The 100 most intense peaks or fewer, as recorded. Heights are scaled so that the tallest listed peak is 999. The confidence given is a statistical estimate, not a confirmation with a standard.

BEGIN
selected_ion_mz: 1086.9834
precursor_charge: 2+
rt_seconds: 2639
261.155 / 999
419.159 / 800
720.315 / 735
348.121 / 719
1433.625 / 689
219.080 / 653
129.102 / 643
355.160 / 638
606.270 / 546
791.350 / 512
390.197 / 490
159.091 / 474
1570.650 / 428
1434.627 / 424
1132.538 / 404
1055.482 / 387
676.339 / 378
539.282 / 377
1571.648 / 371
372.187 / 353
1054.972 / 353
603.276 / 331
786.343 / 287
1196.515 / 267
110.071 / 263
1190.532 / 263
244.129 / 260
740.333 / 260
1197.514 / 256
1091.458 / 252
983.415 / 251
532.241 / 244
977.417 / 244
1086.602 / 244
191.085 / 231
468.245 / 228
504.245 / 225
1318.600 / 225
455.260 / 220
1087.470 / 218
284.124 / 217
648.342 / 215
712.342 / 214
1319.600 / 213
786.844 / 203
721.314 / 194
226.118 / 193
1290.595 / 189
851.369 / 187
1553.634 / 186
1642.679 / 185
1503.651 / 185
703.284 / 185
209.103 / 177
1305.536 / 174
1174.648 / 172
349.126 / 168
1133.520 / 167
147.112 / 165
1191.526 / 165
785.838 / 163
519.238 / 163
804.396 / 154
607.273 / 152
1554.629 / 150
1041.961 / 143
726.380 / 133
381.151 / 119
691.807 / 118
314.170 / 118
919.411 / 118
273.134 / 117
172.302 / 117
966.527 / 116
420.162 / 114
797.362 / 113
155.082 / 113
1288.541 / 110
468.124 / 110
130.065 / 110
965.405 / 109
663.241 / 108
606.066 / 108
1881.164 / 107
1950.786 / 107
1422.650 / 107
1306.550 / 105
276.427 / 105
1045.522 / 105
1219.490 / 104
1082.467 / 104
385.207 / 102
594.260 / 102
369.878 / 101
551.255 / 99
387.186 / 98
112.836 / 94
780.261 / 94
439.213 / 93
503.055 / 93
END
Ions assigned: y(2) at 261.16, b(4) at 419.16, y(6) at 720.32, b(3) at 348.12, y(13) at 1433.63, b(2) at 219.08, y(1)-H2O at 129.10, b(4)-CH4SO at 355.16, y(5) at 606.27, y(7) at 791.35, y(3) at 390.20, immonium W at 159.09, y(14) at 1570.65, y(13) iso1 at 1434.63, b(12)-CH4SO at 1132.54, b(7)-CH4SO at 676.34, b(6)-CH4SO at 539.28, y(14) iso1 at 1571.65, y(3)-H2O at 372.19, b(6) at 603.28, y(14)^2 iso1 at 786.34, b(12) at 1196.52, immonium H at 110.07, y(10) at 1190.53, y(2)-NH3 at 244.13, b(7) at 740.33, b(12) iso1 at 1197.51, y(9) at 1091.46, b(10) at 983.42, b(5) at 532.24, y(8) at 977.42, a(2) at 191.09, b(5)-CH4SO at 468.25, a(5) at 504.25, b(3)-CH4SO at 284.12, a(7) at 712.34, y(14)^2 iso2 at 786.84, y(6) iso1 at 721.31, y(14)-NH3 at 1553.63, y(6)-NH3 at 703.28, internal AH at 209.10, b(3) iso1 at 349.13, y(1) at 147.11, y(10) iso1 at 1191.53, y(14)^2 at 785.84, y(4) at 519.24, b(9)-CH4SO at 804.40, y(5) iso1 at 607.27, y(14)-NH3 iso1 at 1554.63, internal HGAD at 381.15, b(13)^2 at 691.81, internal EAL at 314.17, b(4) iso1 at 420.16, b(8) at 797.36, b(2)-CH4SO at 155.08, y(11)-NH3 at 1288.54, b(10)-H2O at 965.41, b(11) at 1082.47, internal AEAL at 385.21
Hits:
1) M(+15.99)AEALAHGADVNWANSEENK: 0.99
Formula: C90H137N27O34S; Calculated monoisotopic mass: 2171.9542 Da; Matched intensity: 75%; Backbone bonds with an ion: 17 of 19; Measured neutral mass: 2171.952 Da

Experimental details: The sample is from Homo sapiens. Recorded for this sample: clinical group: histologically normal; time: adult; material: B cells; extract: basic reversed-phase peptide fractionation; method: basic reversed-phase fractionation, LTQ Orbitrap Elite; fraction: 07. The digestion used trypsin. Note that fragmentation was by HCD.